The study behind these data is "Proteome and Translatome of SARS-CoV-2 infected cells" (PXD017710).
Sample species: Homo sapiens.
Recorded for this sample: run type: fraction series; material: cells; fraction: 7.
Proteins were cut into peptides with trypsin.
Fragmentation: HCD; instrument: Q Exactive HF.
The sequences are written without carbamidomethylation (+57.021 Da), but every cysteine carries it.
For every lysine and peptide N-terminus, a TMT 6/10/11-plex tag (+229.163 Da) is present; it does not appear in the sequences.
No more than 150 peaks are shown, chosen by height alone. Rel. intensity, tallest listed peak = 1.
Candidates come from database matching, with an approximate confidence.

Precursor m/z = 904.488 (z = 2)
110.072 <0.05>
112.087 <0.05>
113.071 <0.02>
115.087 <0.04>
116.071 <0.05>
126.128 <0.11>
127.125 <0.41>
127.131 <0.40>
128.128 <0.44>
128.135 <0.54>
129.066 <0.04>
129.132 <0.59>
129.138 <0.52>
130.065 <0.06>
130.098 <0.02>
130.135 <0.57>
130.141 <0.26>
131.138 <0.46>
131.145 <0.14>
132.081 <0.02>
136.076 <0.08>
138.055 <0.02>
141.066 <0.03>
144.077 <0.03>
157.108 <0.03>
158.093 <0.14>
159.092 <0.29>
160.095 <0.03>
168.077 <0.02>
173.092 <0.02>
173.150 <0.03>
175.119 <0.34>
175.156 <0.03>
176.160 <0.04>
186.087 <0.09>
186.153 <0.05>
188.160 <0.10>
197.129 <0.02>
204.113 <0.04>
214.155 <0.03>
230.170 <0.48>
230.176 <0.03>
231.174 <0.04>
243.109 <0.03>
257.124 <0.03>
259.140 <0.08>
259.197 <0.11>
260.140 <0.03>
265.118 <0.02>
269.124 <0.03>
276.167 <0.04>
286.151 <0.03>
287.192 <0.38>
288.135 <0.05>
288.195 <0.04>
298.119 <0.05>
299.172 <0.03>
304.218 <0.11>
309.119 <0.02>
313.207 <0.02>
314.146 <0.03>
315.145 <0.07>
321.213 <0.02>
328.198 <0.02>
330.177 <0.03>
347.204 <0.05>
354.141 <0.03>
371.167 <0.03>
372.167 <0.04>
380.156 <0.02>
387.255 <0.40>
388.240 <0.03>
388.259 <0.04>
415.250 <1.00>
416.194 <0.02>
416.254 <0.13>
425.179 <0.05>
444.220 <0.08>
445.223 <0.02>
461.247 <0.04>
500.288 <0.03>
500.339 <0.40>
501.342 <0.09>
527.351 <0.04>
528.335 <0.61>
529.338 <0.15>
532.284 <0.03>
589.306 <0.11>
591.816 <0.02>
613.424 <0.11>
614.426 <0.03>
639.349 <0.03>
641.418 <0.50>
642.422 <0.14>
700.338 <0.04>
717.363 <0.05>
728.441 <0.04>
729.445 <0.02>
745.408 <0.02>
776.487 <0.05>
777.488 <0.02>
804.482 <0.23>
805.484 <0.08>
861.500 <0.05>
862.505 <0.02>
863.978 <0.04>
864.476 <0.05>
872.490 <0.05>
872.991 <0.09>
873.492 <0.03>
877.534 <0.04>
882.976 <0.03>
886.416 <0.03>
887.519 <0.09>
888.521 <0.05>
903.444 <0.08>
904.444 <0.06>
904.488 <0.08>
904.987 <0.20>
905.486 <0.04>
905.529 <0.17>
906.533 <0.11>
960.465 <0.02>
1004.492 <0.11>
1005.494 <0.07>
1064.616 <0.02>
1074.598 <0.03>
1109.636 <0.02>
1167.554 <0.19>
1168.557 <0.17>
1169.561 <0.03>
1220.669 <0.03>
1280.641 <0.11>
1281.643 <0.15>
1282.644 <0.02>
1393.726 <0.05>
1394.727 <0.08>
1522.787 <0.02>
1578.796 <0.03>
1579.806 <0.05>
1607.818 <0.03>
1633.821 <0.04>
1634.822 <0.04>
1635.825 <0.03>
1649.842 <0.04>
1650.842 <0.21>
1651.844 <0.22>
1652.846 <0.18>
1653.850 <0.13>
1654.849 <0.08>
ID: GQIIYTWQGANATR (secure)
Modifications: only the fixed ones
Theoretical neutral mass: 1806.9580 Da
Intensity explained: 78%
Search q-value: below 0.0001
From protein: Scinderin (SCIN, Q9Y6U3)
Position in protein: 434-447
Protein's organism: Homo sapiens
What each peak is: 175.12 y_1, 276.17 y_2, 347.20 y_3, 461.25 y_4, 532.28 y_5, 589.31 y_6, 717.36 y_7, 1004.49 y_9, 1167.55 y_10, 1280.64 y_11, 1393.73 y_12, 287.19 b_1, 415.25 b_2, 528.34 b_3, 641.42 b_4, 804.48 b_5, 157.11 y_1-H2O, 158.09 y_1-NH3, 259.14 y_2-NH3, 330.18 y_3-NH3, 444.22 y_4-NH3, 700.34 y_7-NH3, 886.42 y_8-NH3, 887.52 b_6-H2O, 259.20 a_1, 387.26 a_2, 500.34 a_3, 613.42 a_4, 776.49 a_5, 904.49 precursor 2+, 129.07 internal GA, 173.09 internal AT, 186.09 internal QG, 243.11 internal GAN, 257.12 internal QGA, 260.14 internal TW-CO, 265.12 internal YT, 288.14 internal TW, 314.15 internal GANA, 315.15 internal WQ, 371.17 internal QGAN, 372.17 internal WQG, 416.19 internal TWQ, 112.09 immonium R-NH3, 136.08 immonium Y, 159.09 immonium W, 230.17 whole tag, 126.13 tag reporter, 127.13 tag reporter, 127.13 tag reporter, 128.13 tag reporter, 128.14 tag reporter, 129.13 tag reporter, 129.14 tag reporter, 130.14 tag reporter, 130.14 tag reporter, 131.14 tag reporter, 131.15 tag reporter, 160.10 immonium W isotope, 231.17 whole tag isotope, 288.20 b_1 isotope, 388.26 a_2 isotope, 416.25 b_2 isotope, 445.22 y_4-NH3 isotope, 501.34 a_3 isotope, 529.34 b_3 isotope, 614.43 a_4 isotope, 642.42 b_4 isotope, 777.49 a_5 isotope, 805.48 b_5 isotope, 888.52 b_6-H2O isotope, 1005.49 y_9 isotope, 1168.56 y_10 isotope, 1169.56 y_10 2nd isotope, 1281.64 y_11 isotope, 1282.64 y_11 2nd isotope, 1394.73 y_12 isotope